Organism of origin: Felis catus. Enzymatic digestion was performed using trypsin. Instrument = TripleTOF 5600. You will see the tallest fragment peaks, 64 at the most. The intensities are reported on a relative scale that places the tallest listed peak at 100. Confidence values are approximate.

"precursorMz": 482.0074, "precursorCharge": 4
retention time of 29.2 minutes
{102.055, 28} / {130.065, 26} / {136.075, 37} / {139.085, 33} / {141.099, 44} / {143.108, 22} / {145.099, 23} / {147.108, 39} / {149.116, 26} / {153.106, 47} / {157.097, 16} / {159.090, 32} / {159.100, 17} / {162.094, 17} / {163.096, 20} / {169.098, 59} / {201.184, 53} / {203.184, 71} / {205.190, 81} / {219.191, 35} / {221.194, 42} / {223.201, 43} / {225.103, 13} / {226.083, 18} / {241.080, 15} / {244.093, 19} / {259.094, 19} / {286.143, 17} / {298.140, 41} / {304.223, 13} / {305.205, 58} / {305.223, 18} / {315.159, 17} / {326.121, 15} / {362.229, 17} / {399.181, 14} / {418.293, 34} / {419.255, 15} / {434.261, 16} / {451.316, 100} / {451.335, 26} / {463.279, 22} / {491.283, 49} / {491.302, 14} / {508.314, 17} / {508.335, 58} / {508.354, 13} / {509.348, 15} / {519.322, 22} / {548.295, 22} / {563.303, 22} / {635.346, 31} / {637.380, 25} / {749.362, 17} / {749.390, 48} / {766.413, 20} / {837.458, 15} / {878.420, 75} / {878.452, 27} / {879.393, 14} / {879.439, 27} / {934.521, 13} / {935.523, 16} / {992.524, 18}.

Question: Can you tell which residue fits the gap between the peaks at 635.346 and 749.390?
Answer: Observed difference: 114.044. Matching residue: asparagine (N). Residue mass: 114.043.

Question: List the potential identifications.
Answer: [iTRAQ8plex]-WGSNELPAEEGK[iTRAQ8plex] (99%)

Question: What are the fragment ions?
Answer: {"102.06": "imm E", "159.09": "imm W", "298.14": "int. PAE", "451.32": "y1", "491.28": "b1", "491.30": "y2-NH3", "508.34": "y2", "635.35": "b3", "637.38": "y3", "749.39": "b4", "766.41": "y4", "837.46": "y5", "878.42": "b5", "934.52": "y6", "935.52": "y6 13C"}

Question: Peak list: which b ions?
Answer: b1, b3, b4 and b5.

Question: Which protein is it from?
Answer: Sarcoplasmic/endoplasmic reticulum calcium ATPase 2 (ATP2A2, Q00779), residues 36 to 47.

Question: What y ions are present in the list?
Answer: y1, y2, y3, y4, y5 and y6.